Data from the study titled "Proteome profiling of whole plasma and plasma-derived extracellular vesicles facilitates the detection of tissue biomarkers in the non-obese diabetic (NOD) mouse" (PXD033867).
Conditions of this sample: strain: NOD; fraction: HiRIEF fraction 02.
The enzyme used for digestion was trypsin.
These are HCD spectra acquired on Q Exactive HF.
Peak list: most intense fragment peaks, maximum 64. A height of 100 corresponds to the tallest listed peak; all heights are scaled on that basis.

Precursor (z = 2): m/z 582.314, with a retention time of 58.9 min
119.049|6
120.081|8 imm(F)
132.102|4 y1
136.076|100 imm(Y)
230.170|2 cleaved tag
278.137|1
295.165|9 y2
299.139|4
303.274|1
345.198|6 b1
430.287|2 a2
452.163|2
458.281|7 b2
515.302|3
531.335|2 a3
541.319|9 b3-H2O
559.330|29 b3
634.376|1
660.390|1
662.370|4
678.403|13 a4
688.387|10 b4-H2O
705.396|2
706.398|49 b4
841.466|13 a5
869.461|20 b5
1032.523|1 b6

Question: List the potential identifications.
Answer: (+229.16)-DLTFYYL, confident